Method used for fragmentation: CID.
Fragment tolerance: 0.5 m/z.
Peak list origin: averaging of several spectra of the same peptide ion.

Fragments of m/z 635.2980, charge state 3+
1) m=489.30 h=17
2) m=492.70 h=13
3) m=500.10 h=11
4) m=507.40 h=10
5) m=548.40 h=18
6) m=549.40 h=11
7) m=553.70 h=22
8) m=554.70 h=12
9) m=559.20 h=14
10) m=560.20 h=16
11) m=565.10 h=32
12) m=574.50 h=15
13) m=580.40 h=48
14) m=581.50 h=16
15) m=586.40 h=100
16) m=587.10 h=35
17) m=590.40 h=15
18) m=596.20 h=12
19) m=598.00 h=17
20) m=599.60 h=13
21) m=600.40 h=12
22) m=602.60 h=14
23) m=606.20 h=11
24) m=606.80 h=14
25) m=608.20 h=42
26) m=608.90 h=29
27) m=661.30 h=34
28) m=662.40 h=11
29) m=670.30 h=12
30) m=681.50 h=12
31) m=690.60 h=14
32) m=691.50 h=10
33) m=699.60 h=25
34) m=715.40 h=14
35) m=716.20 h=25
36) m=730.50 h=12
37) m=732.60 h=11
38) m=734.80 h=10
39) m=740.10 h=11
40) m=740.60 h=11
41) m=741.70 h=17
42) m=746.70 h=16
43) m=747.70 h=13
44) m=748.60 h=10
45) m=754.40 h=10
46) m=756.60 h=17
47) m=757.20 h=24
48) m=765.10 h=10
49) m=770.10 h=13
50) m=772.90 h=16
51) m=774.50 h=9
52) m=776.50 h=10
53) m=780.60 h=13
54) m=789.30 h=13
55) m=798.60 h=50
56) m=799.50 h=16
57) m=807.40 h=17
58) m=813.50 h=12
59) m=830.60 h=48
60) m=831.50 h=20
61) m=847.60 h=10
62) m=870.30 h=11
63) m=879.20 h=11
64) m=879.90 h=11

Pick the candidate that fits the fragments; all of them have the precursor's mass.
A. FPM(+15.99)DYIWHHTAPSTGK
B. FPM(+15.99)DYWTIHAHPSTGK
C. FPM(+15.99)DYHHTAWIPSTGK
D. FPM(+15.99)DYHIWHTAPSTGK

D

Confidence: 0.99
Assigned peaks:
- 489.30: y5
- 560.20: y6
- 661.30: y7
- 798.60: y8
- 830.60: y14²⁺
- 586.40: y15³⁺
- 670.30: b5
- 807.40: b6
- 699.60: y12²⁺ or b11-H2O²⁺
- 757.20: y13²⁺ or b12²⁺
- 662.40: y7+i
- 799.50: y8+i